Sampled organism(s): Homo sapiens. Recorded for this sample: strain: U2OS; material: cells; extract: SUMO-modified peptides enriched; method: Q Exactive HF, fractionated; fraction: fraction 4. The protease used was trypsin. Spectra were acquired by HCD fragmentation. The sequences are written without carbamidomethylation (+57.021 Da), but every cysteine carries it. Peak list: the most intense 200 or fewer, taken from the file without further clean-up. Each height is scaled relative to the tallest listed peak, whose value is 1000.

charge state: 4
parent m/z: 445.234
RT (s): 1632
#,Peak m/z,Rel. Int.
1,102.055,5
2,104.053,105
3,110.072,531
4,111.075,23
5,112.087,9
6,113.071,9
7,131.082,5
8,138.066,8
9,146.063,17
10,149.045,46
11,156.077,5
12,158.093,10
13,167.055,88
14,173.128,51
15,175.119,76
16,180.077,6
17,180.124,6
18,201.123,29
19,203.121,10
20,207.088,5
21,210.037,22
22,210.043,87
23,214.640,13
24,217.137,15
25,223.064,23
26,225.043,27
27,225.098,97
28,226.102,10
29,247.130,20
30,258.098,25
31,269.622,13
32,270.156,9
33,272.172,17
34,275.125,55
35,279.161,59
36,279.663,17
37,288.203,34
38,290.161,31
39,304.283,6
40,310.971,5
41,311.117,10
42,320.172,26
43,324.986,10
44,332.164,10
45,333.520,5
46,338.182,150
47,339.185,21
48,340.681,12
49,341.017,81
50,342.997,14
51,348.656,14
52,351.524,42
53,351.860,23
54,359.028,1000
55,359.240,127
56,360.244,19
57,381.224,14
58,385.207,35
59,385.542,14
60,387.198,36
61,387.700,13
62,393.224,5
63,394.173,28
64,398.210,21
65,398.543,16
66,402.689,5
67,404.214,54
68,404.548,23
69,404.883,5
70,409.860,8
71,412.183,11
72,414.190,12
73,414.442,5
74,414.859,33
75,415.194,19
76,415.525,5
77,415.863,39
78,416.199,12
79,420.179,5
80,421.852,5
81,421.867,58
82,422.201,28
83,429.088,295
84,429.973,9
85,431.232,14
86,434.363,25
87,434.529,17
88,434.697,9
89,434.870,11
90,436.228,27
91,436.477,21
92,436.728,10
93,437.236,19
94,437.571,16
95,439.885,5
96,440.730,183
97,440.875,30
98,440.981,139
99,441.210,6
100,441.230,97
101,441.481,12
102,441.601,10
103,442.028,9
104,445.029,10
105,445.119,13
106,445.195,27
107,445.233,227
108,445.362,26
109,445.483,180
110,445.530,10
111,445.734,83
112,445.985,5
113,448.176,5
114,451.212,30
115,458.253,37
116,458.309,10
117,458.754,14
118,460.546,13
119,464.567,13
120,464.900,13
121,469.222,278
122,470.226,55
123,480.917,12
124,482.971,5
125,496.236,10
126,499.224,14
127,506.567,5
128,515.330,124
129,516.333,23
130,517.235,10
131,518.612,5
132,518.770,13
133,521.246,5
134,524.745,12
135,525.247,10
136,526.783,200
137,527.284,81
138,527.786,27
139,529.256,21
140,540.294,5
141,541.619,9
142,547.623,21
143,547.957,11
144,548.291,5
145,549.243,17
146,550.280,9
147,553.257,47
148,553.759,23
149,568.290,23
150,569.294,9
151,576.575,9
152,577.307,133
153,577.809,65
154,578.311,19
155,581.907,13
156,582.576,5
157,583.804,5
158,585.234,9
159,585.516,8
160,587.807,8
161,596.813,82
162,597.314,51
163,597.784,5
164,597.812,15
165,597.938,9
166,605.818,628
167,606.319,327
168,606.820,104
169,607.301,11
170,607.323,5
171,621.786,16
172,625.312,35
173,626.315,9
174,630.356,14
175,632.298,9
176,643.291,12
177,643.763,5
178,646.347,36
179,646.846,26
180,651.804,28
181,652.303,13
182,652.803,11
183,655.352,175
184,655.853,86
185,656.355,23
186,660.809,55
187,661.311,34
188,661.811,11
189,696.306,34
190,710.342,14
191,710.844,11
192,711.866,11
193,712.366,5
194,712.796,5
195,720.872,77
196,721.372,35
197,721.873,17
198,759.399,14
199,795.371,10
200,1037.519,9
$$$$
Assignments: 102.055 is Imm-E | 104.053 is Imm-M | 110.072 is Imm-H | 111.075 is Imm-H isotope | 112.087 is Imm-R-NH3 | 158.093 is y1-NH3 | 173.128 is int(SL-CO) | 175.119 is y1 | 180.124 is y3²⁺ | 201.123 is int(SL) | 207.088 is b2-H2O | 225.098 is b2 | 226.102 is b2 isotope | 288.203 is y2 | 320.172 is b3-H2O | 332.164 is int(SLM) | 338.182 is b3 | 339.185 is b3 isotope | 351.524 is y9³⁺ | 351.860 is y9³⁺ isotope | 359.240 is y3 | 360.244 is y3 isotope | 385.207 is y10³⁺ | 385.542 is y10³⁺ isotope | 404.214 is y11³⁺ | 404.548 is y11³⁺ isotope | 404.883 is y11³⁺ 2nd isotope | 421.867 is b11³⁺ | 422.201 is b11³⁺ isotope | 431.232 is int(SLMV) | 440.730 is parent-H2O⁴⁺ | 440.875 is b12³⁺ | 440.981 is parent-NH3⁴⁺ | 441.210 is b12³⁺ isotope | 441.230 is a4 | 445.233 is parent⁴⁺ | 445.483 is parent⁴⁺ isotope | 445.734 is parent⁴⁺ 2nd isotope | 445.985 is parent⁴⁺ 3rd isotope | 451.212 is b4-H2O | 458.253 is y8²⁺ | 458.309 is y4 | 458.754 is y8²⁺ isotope | 469.222 is b4 | 470.226 is b4 isotope | 480.917 is y13³⁺ | 515.330 is y5 | 516.333 is y5 isotope | 518.612 is y14³⁺ | 526.783 is y9²⁺ | 527.284 is y9²⁺ isotope | 527.786 is y9²⁺ 2nd isotope | 540.294 is a5 | 547.623 is y15³⁺ | 547.957 is y15³⁺ isotope | 548.291 is y15³⁺ 2nd isotope | 550.280 is b5-H2O | 568.290 is b5 | 569.294 is b5 isotope | 577.307 is y10²⁺ | 577.809 is y10²⁺ isotope | 578.311 is y10²⁺ 2nd isotope | 596.813 is y11-H2O²⁺ | 597.314 is a6 | 605.818 is y11²⁺ | 606.319 is y11²⁺ isotope | 606.820 is y11²⁺ 2nd isotope | 607.301 is b6-H2O | 607.323 is y11²⁺ 3rd isotope | 625.312 is b6 | 626.315 is b6 isotope | 630.356 is y6 | 632.298 is b11²⁺ | 646.347 is y12-H2O²⁺ | 646.846 is y12-H2O²⁺ isotope | 651.804 is b12-H2O²⁺ | 652.303 is b12-H2O²⁺ isotope | 652.803 is b12-H2O²⁺ 2nd isotope | 655.352 is y12²⁺ | 655.853 is y12²⁺ isotope | 656.355 is y12²⁺ 2nd isotope | 660.809 is b12²⁺ | 661.311 is b12²⁺ isotope | 661.811 is b12²⁺ 2nd isotope | 710.342 is b13²⁺ | 710.844 is b13²⁺ isotope | 711.866 is y13-H2O²⁺ | 712.366 is y13-H2O²⁺ isotope | 720.872 is y13²⁺ | 721.372 is y13²⁺ isotope | 721.873 is y13²⁺ 2nd isotope | 759.399 is y7
Ranked matches:
- HSLMVGTHREDGVALR (near certain, 99%)
Molecular formula: C74H124N26O23S; Monoisotopic mass: 1776.9053 Da; Share of listed intensity explained: 65%; Bond coverage: 15 of 15; From protein: Transcription factor 4 (TCF4, P15884); Species: Homo sapiens; Order not shown by the fragments: none